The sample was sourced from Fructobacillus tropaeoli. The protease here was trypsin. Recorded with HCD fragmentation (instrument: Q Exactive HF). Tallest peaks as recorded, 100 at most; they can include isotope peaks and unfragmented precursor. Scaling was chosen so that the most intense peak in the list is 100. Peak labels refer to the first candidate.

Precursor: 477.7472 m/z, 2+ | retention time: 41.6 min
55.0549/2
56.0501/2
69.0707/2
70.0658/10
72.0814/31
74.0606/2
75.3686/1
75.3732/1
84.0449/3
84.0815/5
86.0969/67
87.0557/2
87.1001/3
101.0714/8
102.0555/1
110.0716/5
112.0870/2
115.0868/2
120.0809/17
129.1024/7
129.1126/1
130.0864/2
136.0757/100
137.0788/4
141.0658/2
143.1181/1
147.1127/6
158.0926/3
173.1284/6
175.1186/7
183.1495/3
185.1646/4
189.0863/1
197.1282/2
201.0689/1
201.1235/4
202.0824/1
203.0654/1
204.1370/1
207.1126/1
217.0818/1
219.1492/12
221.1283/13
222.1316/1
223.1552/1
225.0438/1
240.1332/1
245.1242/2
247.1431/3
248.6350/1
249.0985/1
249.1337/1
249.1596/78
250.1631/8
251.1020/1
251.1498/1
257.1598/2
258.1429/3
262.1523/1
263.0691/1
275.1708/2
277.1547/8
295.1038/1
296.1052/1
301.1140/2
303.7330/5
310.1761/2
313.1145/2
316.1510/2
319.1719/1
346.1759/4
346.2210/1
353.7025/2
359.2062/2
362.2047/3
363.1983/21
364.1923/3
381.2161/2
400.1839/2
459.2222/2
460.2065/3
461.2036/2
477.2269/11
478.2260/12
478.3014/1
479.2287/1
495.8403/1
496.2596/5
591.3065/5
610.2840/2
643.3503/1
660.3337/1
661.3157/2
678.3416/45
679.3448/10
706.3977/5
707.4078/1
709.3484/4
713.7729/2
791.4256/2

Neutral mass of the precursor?
That works out to 953.480 Da: (m/z − 1.00728) × 2.

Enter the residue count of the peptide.
8 residues.

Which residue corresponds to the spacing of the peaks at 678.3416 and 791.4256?
The two peaks differ by 113.0840; this matches leucine or isoleucine (L/I), residue mass 113.0841.

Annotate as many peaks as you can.
y1 +R at 175.12; y2 +S at 262.15; y3 +T at 363.20; y5 +ID at 591.31; y6 +S at 678.34; y7 +I at 791.43; b2 +YI at 277.15; y1-NH3 at 158.09; y2-NH3 at 245.12; y4-NH3 at 461.20; y6-H2O at 660.33; y6-NH3 at 661.32; b3-H2O at 346.18; a2 at 249.16; internal IS-CO at 173.13; internal TS at 189.09; internal IS at 201.12; internal DT at 217.08; internal SID at 316.15; imm. T at 74.06; imm. L/I at 86.10; imm. R-NH3 at 112.09; imm. R at 129.11; imm. Y at 136.08; imm. L/I 13C at 87.10; imm. Y 13C at 137.08; a2 13C at 250.16; y6 13C at 679.34

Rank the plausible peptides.
YISIDTSR (almost certain, 99%)

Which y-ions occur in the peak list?
y1, y2, y3, y5, y6 and y7.

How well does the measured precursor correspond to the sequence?
Since the calculated m/z is 477.7482, the error works out to -2.1 ppm.

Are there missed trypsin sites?
No, none.

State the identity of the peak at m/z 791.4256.
m/z 791.4256 corresponds to y7, i.e. the last 7 residues (ISIDTSR), charge 1+.